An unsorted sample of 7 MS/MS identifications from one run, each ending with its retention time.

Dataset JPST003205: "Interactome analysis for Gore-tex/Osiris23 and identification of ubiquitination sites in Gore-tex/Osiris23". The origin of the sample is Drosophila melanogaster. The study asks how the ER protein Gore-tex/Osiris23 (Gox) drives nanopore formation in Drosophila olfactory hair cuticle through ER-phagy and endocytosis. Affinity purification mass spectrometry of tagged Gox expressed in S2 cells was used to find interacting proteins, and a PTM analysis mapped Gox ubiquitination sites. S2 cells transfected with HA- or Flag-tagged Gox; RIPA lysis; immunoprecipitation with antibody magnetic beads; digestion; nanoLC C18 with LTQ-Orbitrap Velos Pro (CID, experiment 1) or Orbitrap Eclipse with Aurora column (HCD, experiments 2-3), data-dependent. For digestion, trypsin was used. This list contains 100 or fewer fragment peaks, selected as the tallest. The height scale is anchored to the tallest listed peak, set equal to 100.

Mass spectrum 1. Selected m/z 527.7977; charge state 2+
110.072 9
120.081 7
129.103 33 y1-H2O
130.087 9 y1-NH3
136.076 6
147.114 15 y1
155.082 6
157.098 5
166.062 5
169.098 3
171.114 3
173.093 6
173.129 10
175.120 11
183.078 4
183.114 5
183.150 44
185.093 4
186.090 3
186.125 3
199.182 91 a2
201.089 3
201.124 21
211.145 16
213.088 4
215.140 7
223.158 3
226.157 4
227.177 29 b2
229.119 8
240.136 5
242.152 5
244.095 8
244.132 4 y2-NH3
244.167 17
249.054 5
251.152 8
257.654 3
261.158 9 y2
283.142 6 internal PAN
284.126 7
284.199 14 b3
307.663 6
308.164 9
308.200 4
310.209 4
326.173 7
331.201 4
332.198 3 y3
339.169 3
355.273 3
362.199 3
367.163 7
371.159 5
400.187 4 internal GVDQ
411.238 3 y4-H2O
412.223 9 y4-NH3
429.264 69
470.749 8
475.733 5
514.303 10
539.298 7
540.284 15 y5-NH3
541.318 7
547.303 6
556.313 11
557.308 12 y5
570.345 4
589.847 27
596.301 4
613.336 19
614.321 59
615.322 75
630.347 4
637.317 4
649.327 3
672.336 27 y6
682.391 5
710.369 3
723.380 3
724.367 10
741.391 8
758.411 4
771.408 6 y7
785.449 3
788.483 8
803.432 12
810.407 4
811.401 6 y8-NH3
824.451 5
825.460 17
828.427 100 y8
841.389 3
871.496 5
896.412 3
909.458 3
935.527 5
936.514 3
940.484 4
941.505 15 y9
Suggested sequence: LLGVDQPANK
Match confidence: 0.99
Close rivals: n/a
RT (min): 25.3

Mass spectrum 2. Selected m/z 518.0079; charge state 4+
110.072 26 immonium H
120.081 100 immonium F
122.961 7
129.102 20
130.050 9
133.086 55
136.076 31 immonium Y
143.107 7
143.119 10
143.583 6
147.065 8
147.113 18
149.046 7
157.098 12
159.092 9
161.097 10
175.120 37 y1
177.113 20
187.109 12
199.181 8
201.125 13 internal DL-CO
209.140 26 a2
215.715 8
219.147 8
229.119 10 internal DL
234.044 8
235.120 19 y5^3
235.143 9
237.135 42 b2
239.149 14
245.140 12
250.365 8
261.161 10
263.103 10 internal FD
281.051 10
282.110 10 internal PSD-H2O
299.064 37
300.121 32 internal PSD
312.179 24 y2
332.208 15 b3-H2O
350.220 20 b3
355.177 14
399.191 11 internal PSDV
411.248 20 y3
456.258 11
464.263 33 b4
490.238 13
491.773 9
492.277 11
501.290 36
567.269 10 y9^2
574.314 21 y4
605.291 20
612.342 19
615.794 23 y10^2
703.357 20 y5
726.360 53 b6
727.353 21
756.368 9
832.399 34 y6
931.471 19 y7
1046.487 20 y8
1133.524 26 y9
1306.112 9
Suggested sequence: HVINFDLPSDVEEYVHR
Match confidence: 0.99
Close rivals: n/a
RT (min): 37.7

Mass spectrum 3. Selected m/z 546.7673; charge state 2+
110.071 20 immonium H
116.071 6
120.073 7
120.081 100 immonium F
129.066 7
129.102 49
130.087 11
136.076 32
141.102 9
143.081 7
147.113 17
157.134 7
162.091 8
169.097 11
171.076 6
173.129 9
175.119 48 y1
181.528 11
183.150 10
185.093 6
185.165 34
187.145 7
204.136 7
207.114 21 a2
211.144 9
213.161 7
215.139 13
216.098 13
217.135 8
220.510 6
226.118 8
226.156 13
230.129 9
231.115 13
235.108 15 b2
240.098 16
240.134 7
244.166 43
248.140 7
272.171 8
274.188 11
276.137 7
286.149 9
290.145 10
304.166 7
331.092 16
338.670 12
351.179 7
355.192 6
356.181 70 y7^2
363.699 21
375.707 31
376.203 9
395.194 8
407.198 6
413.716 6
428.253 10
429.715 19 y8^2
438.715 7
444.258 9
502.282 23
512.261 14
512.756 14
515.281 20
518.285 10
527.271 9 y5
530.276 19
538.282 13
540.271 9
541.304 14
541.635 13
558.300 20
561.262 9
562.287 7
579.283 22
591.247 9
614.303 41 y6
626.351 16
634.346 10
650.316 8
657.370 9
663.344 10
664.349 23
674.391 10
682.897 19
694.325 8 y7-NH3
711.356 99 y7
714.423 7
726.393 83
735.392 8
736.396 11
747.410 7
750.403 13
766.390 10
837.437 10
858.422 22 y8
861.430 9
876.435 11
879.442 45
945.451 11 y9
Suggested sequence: FSFPSGHASR
Match confidence: 0.95
Close rivals: n/a
RT (min): 25.2

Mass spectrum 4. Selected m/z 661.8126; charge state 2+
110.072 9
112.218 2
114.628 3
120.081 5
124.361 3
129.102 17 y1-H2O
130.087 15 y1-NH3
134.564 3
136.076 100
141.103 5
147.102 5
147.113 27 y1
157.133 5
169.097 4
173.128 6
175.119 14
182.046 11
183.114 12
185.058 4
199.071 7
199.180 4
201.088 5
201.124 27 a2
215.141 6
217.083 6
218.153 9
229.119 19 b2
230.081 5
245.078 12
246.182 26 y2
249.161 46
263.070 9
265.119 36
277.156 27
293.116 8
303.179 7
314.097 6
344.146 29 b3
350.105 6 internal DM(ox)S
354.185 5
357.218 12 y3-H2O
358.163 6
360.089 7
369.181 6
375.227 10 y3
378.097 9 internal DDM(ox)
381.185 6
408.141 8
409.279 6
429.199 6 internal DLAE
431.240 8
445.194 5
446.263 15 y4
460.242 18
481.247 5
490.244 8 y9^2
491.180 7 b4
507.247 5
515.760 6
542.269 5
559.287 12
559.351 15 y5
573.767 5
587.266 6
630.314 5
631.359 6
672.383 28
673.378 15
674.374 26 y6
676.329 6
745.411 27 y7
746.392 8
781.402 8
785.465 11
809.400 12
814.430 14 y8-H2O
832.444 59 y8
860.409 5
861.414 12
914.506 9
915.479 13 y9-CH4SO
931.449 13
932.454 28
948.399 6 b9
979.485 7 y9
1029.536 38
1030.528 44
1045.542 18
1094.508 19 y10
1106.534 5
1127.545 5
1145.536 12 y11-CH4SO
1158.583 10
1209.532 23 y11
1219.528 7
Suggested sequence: LDDM(ox)SADLAEVK
Match confidence: 0.99
Close rivals: n/a
RT (min): 26.2

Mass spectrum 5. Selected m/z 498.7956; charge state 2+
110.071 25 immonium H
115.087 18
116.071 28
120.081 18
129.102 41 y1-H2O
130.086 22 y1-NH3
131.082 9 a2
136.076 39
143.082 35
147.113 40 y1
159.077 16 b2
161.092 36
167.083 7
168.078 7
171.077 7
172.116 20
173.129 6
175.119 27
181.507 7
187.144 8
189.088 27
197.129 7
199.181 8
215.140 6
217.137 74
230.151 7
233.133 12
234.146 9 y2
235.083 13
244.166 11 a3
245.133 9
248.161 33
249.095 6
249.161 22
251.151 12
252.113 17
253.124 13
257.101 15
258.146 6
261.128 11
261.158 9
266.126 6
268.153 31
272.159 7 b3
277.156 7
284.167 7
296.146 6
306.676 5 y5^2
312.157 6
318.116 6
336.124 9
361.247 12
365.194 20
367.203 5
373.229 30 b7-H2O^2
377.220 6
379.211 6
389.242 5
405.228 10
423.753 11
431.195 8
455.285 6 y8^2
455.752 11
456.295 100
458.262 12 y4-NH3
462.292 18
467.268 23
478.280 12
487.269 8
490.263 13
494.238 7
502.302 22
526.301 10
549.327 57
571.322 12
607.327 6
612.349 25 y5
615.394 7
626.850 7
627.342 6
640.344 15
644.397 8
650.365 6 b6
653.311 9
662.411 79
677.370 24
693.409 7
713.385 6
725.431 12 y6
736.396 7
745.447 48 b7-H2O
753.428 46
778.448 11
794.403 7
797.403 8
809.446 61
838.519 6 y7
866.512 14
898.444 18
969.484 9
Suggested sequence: SALIHQLSK
Match confidence: 0.99
Close rivals: n/a
RT (min): 23.2

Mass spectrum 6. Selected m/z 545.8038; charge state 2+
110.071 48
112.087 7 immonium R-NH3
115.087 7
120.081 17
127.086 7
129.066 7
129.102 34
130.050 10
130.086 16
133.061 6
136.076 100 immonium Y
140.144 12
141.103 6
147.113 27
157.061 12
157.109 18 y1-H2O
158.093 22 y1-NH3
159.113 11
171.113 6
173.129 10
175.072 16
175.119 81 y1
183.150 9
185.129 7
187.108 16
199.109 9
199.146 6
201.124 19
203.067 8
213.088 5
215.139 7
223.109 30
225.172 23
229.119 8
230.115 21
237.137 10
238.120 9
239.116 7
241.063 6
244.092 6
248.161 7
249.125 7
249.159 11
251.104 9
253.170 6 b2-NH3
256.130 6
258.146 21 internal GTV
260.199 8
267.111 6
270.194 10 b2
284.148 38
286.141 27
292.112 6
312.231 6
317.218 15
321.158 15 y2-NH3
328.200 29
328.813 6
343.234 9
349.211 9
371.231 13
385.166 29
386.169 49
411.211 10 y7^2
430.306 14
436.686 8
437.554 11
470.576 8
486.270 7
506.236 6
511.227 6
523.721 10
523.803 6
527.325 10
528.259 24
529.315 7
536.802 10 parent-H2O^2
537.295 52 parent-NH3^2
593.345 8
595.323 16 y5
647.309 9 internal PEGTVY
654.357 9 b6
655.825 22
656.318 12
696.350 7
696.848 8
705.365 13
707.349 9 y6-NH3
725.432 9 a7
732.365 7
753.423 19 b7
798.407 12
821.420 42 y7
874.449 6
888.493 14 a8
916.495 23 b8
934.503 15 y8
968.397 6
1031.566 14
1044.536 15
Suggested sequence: RLPEGTVYR
Match confidence: 0.99
Close rivals: n/a
RT (min): 21.0

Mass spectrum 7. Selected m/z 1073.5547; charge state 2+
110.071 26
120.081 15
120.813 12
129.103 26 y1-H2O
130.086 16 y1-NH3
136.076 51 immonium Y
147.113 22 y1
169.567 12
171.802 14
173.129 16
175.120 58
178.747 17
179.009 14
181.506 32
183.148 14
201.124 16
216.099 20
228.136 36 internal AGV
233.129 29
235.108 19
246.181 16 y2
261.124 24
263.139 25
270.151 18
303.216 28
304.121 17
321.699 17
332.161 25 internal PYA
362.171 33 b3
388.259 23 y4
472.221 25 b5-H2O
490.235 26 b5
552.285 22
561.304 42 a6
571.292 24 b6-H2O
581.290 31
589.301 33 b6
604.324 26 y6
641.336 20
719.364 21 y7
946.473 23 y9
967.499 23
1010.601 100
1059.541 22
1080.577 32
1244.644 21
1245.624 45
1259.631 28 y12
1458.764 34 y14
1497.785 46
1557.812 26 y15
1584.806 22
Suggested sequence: TPYAGVVAQDVVQVDSEAAVK
Match confidence: 0.99
Close rivals: n/a
RT (min): 36.4